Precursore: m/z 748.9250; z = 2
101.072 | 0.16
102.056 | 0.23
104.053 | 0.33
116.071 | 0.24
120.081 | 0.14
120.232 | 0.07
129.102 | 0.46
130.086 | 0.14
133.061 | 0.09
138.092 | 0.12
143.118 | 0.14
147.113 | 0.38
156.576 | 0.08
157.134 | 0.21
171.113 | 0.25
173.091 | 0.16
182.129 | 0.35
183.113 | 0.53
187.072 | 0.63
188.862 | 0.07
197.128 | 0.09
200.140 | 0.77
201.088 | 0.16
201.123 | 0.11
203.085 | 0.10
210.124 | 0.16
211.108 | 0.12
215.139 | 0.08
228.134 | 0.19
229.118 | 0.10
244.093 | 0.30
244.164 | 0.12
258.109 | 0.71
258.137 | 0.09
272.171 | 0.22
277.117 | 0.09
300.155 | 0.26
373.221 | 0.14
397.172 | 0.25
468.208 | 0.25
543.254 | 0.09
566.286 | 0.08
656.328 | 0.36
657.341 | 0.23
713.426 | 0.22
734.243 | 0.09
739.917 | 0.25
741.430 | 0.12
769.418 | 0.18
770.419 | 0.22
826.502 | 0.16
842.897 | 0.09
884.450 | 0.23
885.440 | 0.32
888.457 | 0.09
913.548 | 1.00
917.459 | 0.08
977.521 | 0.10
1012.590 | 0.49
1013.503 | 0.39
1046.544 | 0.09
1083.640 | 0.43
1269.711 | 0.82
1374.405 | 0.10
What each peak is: [(272.171, "y2 +PR"), (373.221, "y3 +T"), (713.426, "y6 +LNL"), (826.502, "y7 +I"), (913.548, "y8 +S"), (1083.640, "y10 +AV"), (1269.711, "y12 +GE"), (228.134, "b2 +QV"), (210.124, "b2-H2O"), (211.108, "b2-NH3"), (397.172, "b4-NH3"), (468.208, "b5-NH3"), (566.286, "b6-H2O"), (101.072, "a1"), (200.140, "a2"), (739.917, "prec-H2O^2+"), (258.109, "internal-GEA"), (300.155, "internal-EAV"), (102.056, "immonium E")]
Shortlist:
- QVGEAVSILNLTPR (confidence 99%)
Chemical formula: C65H113N19O21
Theoretical neutral mass: 1495.8358 Da
Error: -0.3 ppm
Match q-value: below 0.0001
Measured neutral mass: 1495.835 Da
Order taken from the database: Q1-V2, G3-E4, A5-V6, L9-L11, P13-R14

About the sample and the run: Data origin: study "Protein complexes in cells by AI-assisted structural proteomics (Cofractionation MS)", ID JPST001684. Sample organism: Bacillus subtilis subsp. subtilis str. 168. Conditions of this sample: strain: 168. Peptides were produced with trypsin as the protease. Instrument for these spectra: Q Exactive.